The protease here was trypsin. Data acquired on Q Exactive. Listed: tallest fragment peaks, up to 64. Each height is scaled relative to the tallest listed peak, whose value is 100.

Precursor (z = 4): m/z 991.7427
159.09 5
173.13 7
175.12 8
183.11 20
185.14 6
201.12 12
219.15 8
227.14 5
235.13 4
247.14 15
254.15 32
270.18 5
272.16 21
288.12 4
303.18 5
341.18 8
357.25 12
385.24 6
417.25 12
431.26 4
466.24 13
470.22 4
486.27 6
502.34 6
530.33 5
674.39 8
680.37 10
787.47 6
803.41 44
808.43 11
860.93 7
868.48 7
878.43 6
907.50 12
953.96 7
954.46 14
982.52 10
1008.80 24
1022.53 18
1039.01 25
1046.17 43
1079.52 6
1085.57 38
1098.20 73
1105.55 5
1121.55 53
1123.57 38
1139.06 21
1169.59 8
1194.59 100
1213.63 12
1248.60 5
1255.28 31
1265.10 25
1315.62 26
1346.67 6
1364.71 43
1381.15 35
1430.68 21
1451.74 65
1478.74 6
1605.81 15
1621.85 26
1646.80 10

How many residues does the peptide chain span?
Residue count: 37.

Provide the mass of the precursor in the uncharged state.
Evaluating 4 × (m/z − 1.00728) gives 3962.942 Da.

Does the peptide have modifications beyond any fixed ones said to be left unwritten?
No, none.

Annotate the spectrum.
173.13 a2 | 175.12 y1 | 183.11 b2-H2O | 201.12 b2 | 254.15 b3-H2O | 270.18 int GVI | 272.16 b3 | 288.12 int SEA | 357.25 a4 | 385.24 b4 | 803.41 y14²⁺ | 860.93 y15²⁺ | 953.96 y17²⁺ | 954.46 y17²⁺ 13C | 1039.01 y19²⁺ | 1046.17 y28³⁺ | 1085.57 y9 | 1098.20 y30³⁺ | 1139.06 y21²⁺ | 1213.63 y10 | 1255.28 y35³⁺ | 1265.10 y23²⁺ | 1315.62 y24²⁺ | 1381.15 y25²⁺ | 1430.68 y26²⁺ | 1451.74 y12 | 1605.81 y14 | 1646.80 y30²⁺

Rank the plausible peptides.
1. ISALSEAGVIYVMTHDSIGLGEDGPTHQPIEHLSSFR (confidence 99%)

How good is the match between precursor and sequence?
The error is -1.4 ppm, given a calculated m/z of 991.7441.

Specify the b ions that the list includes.
b2, b3 and b4.

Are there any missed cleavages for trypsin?
The peptide contains none.